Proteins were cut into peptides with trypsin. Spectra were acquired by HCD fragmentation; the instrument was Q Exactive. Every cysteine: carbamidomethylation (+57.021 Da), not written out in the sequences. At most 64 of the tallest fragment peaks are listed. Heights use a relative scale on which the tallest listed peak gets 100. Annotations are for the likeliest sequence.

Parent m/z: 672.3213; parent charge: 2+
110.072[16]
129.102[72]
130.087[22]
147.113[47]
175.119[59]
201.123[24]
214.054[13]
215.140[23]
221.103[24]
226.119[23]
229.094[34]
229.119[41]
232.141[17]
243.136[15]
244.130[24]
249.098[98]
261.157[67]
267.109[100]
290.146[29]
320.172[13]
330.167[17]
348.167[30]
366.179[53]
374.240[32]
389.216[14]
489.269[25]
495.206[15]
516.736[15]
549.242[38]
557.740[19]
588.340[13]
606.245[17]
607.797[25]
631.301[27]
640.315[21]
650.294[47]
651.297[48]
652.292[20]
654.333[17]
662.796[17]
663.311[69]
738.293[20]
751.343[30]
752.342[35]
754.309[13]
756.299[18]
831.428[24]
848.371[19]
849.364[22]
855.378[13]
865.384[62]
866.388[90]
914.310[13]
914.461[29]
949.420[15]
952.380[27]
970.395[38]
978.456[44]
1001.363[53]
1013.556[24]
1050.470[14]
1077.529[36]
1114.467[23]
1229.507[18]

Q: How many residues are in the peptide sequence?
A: Length: 11 residues.

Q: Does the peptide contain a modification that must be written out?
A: Yes - oxidation on M4.

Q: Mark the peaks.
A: 110.072 [immonium H], 129.102 [y1-H2O], 130.087 [y1-NH3], 147.113 [y1], 201.123 [internal-EV-CO], 229.119 [internal-EV], 244.130 [y2-NH3], 249.098 [b2-H2O], 261.157 [y2], 267.109 [b2], 348.167 [b3-H2O], 366.179 [b3], 374.240 [y3], 489.269 [y4], 495.206 [b4-H2O], 588.340 [y5], 607.797 [y10++], 640.315 [parent-CH4SO++], 663.311 [parent-H2O++], 738.293 [b6-H2O], 756.299 [b6], 831.428 [y7], 855.378 [b7], 914.461 [y8-CH4SO], 952.380 [b8-H2O], 970.395 [b8], 978.456 [y8], 1077.529 [y9]

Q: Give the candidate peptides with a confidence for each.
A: EHVM[+15.9949]NEVDINK
Est. probability: 0.90